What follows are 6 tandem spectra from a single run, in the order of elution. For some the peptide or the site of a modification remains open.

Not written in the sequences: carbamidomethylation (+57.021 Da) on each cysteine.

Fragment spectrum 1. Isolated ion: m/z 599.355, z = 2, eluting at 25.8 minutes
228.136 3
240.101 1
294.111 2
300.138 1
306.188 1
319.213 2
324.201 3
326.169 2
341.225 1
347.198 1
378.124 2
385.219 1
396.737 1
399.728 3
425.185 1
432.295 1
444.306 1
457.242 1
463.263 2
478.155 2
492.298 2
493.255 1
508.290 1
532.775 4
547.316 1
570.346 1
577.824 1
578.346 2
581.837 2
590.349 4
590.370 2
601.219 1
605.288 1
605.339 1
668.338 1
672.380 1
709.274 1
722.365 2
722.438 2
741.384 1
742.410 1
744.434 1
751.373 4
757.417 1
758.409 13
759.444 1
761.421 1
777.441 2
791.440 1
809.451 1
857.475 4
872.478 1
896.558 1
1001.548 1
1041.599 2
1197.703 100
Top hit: ALRVPGGASLTR
Match probability: 90%
Not ruled out: nothing close
Modifications: none
Elemental formula: C51H92N18O15
Calculated mass: 1196.6990 Da
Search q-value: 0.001
Observed mass: 1196.695 Da
Specificity: one end was not made by the enzyme
Stretches of unproven order: A1-R3, P5-G7, L10-R12
Matched peaks:
324.201	b3-17
341.225	b3
547.316	y5
590.349	p-18^2
722.438	b8
741.384	y8-17
758.409	y8
791.440	b9-18
809.451	b9
857.475	y9
1197.703	p

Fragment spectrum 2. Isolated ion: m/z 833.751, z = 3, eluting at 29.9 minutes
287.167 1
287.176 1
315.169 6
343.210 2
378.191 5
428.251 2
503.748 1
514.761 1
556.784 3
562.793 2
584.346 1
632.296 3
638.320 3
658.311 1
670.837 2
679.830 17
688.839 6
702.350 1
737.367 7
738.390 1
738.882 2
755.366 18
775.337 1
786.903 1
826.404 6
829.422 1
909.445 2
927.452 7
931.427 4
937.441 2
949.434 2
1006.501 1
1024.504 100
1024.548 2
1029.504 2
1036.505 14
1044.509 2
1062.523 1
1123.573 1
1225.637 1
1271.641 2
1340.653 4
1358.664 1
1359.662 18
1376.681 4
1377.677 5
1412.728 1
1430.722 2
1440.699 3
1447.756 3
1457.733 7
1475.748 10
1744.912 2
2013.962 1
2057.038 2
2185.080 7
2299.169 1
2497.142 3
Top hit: SNIIGVERNEYTVPTAPAEDAPR
Match probability: 99%
Not ruled out: nothing close
Modifications: none
Elemental formula: C107H171N31O38
Calculated mass: 2498.2401 Da
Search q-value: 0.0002
Observed mass: 2498.231 Da
Specificity: one end was not made by the enzyme
Stretches of unproven order: S1-I3, G5-V6, E7-E10, A18-D20, A21-R23
Matched peaks:
287.167	a3
315.169	b3
343.210	y3
378.191	y7^2
428.251	b4
503.748	y10-18^2
556.784	b10^2
584.346	b6
638.320	b11^2
658.311	y6
679.830	b12-18^2
688.839	b12^2
737.367	y7-18
755.366	y7
786.903	b14^2
826.404	y8
909.445	y9-18
927.452	y9
1006.501	y10-18
1024.504	y10
1036.505	y19^2
1123.573	y11
1358.664	b12-18
1359.662	b12-17
1376.681	b12
1377.677	b12+i
1447.756	a13
1457.733	b13-18
1475.748	b13
2185.080	y20

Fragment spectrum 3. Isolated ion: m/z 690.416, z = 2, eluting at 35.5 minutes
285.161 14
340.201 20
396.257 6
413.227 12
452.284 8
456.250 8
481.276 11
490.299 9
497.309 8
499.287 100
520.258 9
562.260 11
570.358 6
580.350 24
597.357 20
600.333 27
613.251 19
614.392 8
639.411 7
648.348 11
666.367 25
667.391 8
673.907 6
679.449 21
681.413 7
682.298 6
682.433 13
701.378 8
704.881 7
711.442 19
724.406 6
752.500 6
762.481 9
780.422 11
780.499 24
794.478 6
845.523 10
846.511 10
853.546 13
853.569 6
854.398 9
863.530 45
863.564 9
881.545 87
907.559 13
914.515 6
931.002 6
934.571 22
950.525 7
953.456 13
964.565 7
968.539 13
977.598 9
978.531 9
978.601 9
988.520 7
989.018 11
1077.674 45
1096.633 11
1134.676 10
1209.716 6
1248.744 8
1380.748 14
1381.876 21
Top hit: VAIKGPLTTPVGGGI
Match probability: 99%
Not ruled out: nothing close
Modifications: none
Elemental formula: C63H110N16O18
Calculated mass: 1378.8184 Da
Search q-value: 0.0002
Observed mass: 1378.817 Da
Specificity: one end was not made by the enzyme
Stretches of unproven order: V1-A2, G5-L7, G13-I15
Matched peaks:
396.257	internal IKGP
452.284	b5-17
499.287	y6
600.333	y7
679.449	b7
681.413	p-18^2
701.378	y8
752.500	a8
762.481	b8-18
780.499	b8
853.546	a9
863.530	b9-18
881.545	b9
950.525	y11-18
968.539	y11
978.601	b10
1077.674	b11
1096.633	y12
1134.676	b12
1209.716	y13

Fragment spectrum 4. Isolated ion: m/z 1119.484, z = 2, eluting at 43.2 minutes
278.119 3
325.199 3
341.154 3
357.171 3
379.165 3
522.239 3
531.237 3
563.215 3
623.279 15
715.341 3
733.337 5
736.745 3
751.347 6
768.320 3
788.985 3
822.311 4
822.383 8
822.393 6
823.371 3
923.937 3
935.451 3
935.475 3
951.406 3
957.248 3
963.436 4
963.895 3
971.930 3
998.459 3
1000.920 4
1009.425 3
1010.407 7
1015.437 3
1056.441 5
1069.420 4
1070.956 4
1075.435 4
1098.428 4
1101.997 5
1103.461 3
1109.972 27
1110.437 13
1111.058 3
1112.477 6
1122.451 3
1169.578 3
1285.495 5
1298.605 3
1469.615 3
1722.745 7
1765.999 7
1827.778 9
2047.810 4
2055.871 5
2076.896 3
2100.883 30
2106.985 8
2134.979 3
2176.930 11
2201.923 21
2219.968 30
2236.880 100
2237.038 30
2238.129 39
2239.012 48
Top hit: NYTPYEGDESFLAGATEATTT
Match probability: 90%
Not ruled out: nothing close
Modifications: none
Elemental formula: C97H140N22O39
Calculated mass: 2236.9648 Da
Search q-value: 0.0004
Observed mass: 2236.953 Da
Specificity: one end was not made by the enzyme
Stretches of unproven order: N1-T3, P4-E6, G7-D8, S10-F11, G14-A15, E17-T21
Matched peaks:
379.165	b3
522.239	y5
623.279	y6
733.337	y8-18
751.347	y8
768.320	b6
822.383	y9
935.475	y10
1069.420	b9
1169.578	y12
1285.495	b11-18
1298.605	y13
1469.615	b13-18
1827.778	b17-18
2100.883	b20-18

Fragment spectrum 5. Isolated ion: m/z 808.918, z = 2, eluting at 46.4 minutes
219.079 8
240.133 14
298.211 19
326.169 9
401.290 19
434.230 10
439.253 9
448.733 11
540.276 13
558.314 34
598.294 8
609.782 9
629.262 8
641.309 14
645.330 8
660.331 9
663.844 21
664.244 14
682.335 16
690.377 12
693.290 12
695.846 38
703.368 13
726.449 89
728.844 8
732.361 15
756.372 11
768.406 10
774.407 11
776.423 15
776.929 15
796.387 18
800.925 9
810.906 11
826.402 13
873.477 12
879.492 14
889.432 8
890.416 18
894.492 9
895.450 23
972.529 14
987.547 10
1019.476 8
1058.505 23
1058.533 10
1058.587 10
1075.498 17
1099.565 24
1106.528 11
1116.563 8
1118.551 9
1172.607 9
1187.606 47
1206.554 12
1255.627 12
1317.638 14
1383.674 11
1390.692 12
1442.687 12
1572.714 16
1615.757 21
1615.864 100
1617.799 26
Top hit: LIAM[Oxidation]AEN[Deamidated]MPIDILR
Match probability: 60%
Not ruled out: none of these - 40%
Observed mass: 1615.821 Da
Matched peaks:
298.211	b3
401.290	y3
645.330	b6
660.331	y11^2
663.844	y12-64^2
695.846	y12^2
726.449	y6
776.929	p-64^2
972.529	y8
1172.607	y10
1390.692	y12

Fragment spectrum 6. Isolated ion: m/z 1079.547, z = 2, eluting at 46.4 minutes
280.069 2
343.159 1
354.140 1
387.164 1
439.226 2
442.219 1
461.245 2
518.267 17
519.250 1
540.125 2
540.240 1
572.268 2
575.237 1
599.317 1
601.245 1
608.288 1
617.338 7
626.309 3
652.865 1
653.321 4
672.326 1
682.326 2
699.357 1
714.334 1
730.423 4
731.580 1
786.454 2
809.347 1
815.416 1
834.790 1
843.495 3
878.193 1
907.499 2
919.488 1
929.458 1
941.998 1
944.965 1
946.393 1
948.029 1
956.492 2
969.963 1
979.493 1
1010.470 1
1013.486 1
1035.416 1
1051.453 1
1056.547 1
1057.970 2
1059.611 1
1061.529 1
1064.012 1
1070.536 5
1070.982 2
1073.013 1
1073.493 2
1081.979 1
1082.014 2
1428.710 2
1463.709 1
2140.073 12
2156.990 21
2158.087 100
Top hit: QDAGLSVSDIDDVILVGGQTR
Match probability: 90%
Not ruled out: nothing close
Modifications: none
Elemental formula: C90H152N26O35
Calculated mass: 2157.0913 Da
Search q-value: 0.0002
Observed mass: 2157.079 Da
Specificity: one end was not made by the enzyme
Stretches of unproven order: Q1-S6, V7-V13, G18-R21
Matched peaks:
354.140	b4-18
461.245	y4
518.267	y5
572.268	b6
599.317	y6-18
617.338	y6
653.321	b7-18
730.423	y7
843.495	y8
1070.536	p-18^2
1428.710	b14

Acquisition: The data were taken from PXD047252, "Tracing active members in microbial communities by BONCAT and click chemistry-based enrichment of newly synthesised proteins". The study covers Saccharomyces cerevisiae and Escherichia coli str. K-12 substr. W3110. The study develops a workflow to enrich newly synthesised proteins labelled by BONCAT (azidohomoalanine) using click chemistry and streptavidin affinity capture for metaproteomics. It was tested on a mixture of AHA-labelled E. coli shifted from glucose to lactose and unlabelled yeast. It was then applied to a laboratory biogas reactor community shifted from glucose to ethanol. Conditions of this sample: extract: newly synthesised protein eluate (amino acid-blocked streptavidin beads). Protease used: trypsin. What were the spectra measured on? Bruker Daltonics timsTOF series.